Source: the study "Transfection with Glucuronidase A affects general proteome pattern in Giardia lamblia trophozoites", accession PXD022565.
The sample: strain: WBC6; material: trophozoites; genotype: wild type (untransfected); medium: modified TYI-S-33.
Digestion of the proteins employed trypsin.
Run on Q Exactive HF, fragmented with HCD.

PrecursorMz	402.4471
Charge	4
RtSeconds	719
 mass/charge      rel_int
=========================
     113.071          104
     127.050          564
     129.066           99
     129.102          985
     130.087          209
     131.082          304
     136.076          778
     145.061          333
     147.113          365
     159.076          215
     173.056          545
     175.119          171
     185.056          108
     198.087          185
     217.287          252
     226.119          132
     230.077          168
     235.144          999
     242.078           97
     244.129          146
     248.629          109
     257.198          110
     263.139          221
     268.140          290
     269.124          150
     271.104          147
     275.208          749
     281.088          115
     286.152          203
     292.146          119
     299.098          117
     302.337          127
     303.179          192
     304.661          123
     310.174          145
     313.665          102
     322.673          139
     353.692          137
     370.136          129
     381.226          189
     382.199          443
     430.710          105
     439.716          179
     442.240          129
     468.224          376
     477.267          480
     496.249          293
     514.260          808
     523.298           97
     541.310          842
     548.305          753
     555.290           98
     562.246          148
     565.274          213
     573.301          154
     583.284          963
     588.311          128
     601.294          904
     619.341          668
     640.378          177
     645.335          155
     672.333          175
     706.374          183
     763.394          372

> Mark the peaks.
internal GS-H2O = 127.050 | internal AG = 129.066 | y1-H2O = 129.102 | y1-NH3 = 130.087 | internal SA-CO = 131.082 | internal GS = 145.061 | y1 = 147.113 | internal SA = 159.076 | internal GD = 173.056 | internal GDG = 230.077 | internal DK = 244.129 | b4-H2O(2+) = 248.629 | y2-H2O = 257.198 | b2-H2O = 268.140 | b2-NH3 = 269.124 | y2 = 275.208 | b2 = 286.152 | b5-H2O(2+) = 292.146 | y6(2+) = 310.174 | y7(2+) = 353.692 | b3-H2O = 381.226 | y8(2+) = 382.199 | y9-H2O(2+) = 430.710 | y9(2+) = 439.716 | y10(2+) = 468.224 | y4 = 477.267 | b4-H2O = 496.249 | b4 = 514.260 | y5 = 548.305 | a5 = 573.301 | b5-H2O = 583.284 | b5 = 601.294 | y6 = 619.341 | b6 = 672.333 | y7 = 706.374 | y8 = 763.394

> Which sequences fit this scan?
ERLDSAGDGSAASDKK
Est. probability: 99%

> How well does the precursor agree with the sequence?
Expected m/z 402.4471; deviation -0.1 ppm.